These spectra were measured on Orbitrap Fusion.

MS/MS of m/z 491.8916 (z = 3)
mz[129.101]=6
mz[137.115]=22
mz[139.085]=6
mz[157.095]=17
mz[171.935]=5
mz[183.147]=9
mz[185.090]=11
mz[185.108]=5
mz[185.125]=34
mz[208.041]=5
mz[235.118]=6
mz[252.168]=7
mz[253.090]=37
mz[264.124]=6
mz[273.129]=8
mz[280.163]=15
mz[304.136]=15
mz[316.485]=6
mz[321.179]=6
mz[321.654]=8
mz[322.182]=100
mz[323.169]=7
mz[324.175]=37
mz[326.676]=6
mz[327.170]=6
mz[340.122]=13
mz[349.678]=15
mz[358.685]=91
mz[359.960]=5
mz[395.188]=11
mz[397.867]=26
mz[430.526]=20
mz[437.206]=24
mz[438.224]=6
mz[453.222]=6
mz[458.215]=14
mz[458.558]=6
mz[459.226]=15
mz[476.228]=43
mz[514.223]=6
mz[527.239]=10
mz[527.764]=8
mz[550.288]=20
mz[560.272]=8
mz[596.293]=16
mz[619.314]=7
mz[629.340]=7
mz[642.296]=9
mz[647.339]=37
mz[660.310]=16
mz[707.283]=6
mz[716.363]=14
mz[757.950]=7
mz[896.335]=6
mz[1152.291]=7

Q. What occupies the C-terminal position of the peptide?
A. It is arginine (R).

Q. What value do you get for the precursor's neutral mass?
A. Taking the proton mass 1.00728 off the m/z and then multiplying by 3 gives 1472.653 Da.

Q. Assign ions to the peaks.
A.
y1: 185.13
y2: 322.18
y3: 437.21
y4: 550.29
y5: 647.34
y5++: 324.18
y10+++: 430.53
b2: 185.09
b6: 660.31
y6-H3PO4: 716.36
y6-H3PO4++: 358.69
b3-H2O: 304.14
b6-H2O: 642.30
b6-H2O++: 321.65
a2: 157.10
precursor-H3PO4+++: 459.23
int PH: 235.12
int HD: 253.09
int HDS: 340.12
int HDSK(+8.01): 476.23

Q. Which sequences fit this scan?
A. SPHDSK(+8.01)S(+79.97)PLDHR(+10.01) (98%)